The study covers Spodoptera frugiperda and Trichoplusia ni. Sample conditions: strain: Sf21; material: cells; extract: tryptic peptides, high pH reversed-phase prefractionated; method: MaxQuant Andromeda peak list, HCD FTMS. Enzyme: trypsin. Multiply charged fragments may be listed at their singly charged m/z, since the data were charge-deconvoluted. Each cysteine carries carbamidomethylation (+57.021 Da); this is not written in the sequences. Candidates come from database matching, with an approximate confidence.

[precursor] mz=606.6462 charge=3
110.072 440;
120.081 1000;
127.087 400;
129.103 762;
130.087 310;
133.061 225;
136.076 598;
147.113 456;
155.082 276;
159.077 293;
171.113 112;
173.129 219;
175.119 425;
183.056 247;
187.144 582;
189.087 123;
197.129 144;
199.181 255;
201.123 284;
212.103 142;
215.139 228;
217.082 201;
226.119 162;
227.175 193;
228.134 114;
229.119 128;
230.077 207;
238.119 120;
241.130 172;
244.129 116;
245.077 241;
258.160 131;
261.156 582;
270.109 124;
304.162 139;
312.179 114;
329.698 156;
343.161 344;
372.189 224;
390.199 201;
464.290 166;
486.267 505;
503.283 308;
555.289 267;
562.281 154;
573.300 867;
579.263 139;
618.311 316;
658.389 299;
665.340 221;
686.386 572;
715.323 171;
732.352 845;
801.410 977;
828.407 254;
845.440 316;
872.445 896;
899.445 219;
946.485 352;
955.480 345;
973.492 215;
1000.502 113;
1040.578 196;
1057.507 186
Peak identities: y1-H2O at 129.10 | y1-NH3 at 130.09 | y1 at 147.11 | int. SL-CO at 173.13 | int. TL-CO at 187.14 | int. TL-H2O at 197.13 | int. SL at 201.12 | int. TL at 215.14 | int. LN at 228.13 | int. ID at 229.12 | int. ND at 230.08 | b2-NH3 at 241.13 | y2-NH3 at 244.13 | b2 at 258.16 | y2 at 261.16 | int. LND at 343.16 | y3-H2O at 372.19 | y3 at 390.20 | b4 at 486.27 | y4 at 503.28 | b5-H2O at 555.29 | b5 at 573.30 | y5 at 618.31 | a6 at 658.39 | b6 at 686.39 | y6-NH3 at 715.32 | y6 at 732.35 | b7 at 801.41 | y7-NH3 at 828.41 | y7 at 845.44 | b8 at 872.45 | y8 at 946.49 | b9-H2O at 955.48 | b9 at 973.49 | y9-NH3 at 1000.50
Peptide call: TRIDSLN[Deamidated]ATLNDLENK (confidence 0.99)
Mods: deamidation on N7 | Formula: C75H128N22O30 | Monoisotopic mass: 1816.9167 Da | Matched intensity: 64% | Backbone bonds with an ion: 13 of 15 | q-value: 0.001 | Precursor neutral mass: 1816.917 Da